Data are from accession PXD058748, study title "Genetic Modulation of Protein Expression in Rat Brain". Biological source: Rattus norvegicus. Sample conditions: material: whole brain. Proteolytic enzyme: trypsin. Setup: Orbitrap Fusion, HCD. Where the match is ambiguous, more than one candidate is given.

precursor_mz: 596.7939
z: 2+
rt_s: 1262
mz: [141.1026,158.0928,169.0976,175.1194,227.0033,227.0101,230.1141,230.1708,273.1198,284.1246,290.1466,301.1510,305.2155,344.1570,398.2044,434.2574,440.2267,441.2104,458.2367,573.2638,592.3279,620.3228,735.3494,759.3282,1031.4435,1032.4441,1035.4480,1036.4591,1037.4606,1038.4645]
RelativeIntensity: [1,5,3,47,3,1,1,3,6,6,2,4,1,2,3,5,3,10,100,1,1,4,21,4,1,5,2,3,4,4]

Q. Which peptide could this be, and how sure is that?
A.
* (+304.21)-EGEDPADR | 98%

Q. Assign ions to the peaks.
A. 141.1026 int(PA-CO), 158.0928 y1-NH3, 169.0976 int(PA), 175.1194 y1, 273.1198 y2-NH3, 284.1246 int(DPA), 290.1466 y2, 305.2155 whole tag, 344.1570 y3-NH3, 434.2574 b1, 440.2267 y4-H2O, 441.2104 y4-NH3, 458.2367 y4, 573.2638 y5, 592.3279 a3, 620.3228 b3, 735.3494 b4, 759.3282 y7

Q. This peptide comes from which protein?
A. Phospholipase D2 (Pld2, P70498), residues 32 to 39.

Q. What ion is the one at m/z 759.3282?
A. Peak m/z 759.3282 -> y7: the last 7 residues (GEDPADR), charge 1+.